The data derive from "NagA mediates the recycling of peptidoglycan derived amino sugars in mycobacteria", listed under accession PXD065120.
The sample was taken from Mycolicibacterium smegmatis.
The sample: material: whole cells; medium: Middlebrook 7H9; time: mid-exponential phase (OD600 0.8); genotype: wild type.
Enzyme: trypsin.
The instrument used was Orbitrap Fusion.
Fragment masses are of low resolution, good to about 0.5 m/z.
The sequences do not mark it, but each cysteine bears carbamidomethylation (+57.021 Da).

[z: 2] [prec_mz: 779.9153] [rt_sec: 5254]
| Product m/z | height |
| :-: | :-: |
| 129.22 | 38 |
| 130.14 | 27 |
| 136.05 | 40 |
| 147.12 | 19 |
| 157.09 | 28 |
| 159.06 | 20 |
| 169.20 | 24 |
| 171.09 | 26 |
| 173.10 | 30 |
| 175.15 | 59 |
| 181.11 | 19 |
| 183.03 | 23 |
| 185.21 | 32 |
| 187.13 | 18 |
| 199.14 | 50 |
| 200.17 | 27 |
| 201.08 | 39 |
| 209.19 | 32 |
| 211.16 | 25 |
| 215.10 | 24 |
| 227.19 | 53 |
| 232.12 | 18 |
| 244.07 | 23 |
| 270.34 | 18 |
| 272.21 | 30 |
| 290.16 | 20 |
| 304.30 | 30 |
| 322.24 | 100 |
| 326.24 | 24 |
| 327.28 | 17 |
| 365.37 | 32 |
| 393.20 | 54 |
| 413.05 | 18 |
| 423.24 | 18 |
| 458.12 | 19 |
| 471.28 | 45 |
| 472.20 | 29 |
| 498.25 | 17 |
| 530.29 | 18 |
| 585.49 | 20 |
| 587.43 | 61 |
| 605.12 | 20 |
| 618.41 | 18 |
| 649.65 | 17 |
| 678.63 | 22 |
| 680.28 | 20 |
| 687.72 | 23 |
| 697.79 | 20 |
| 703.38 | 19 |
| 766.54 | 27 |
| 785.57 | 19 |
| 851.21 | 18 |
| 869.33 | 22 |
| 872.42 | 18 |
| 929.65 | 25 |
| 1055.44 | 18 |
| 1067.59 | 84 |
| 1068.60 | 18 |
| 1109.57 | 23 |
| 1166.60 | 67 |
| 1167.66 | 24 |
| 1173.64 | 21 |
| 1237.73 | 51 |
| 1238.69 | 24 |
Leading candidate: ALHAVGLMFEAMIR, probability 90%
Mods: none
Elemental formula: C70H115N19O17S2
Theoretical neutral mass: 1557.8160 Da
Share of listed intensity explained: 32%
Bond coverage: 6 of 13
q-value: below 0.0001
Assigned peaks: 175.15 = y1 +R | 766.54 = y6 | 1067.59 = y9 +GLM | 1166.60 = y10 +V | 1237.73 = y11 +A | 185.21 = b2 +AL | 322.24 = b3 +H | 393.20 = b4 +A | 304.30 = b3-H2O | 157.09 = a2 or y1-H2O | 1068.60 = y9 isotope | 1167.66 = y10 isotope | 1238.69 = y11 isotope